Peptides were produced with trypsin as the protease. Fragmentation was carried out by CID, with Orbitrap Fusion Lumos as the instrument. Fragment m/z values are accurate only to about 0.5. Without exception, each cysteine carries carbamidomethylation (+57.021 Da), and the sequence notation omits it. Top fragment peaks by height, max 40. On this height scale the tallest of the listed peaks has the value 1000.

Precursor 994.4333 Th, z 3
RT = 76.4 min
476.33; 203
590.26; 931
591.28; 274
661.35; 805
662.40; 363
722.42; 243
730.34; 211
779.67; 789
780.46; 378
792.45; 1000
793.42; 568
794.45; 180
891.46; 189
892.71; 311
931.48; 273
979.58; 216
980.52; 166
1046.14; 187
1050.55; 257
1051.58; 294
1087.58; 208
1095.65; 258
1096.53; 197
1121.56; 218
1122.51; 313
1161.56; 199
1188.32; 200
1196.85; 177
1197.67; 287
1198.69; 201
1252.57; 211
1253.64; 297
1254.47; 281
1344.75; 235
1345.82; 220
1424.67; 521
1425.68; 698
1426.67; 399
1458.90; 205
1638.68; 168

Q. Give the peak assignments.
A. 792.45 (y6), 590.26 (y4), 661.35 (y5), 779.67 (b14^2), 793.42 (y6 iso1), 1424.67 (y12), 662.40 (y5 iso1), 892.71 (y15^2), 1253.64 (b23^2), 1197.67 (b11), 591.28 (y4 iso1), 1095.65 (b20^2), 1050.55 (b10), 722.42 (b7), 1344.75 (b12), 1345.82 (b12 iso1), 1121.56 (y9), 979.58 (b9), 1252.57 (y10), 1458.90 (b13), 476.33 (y3), 1198.69 (b11 iso1), 891.46 (y7), 1046.14 (b19^2), 1196.85 (b22^2), 980.52 (b9 iso1)

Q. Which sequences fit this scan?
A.
#1 GEVDHIAEQAFFNVGDMDDVMANWDR, probability 0.99

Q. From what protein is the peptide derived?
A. ATP synthase subunit beta (atpD, U1F213), residues 454 to 479.

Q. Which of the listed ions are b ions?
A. b7, b9, b10, b11, b12, b13, b14, b19, b20, b22 and b23.

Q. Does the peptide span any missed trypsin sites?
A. None.

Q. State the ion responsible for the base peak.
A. The peak at m/z 792.45 is assigned to y6, which represents the last 6 residues (MANWDR), charge 1+.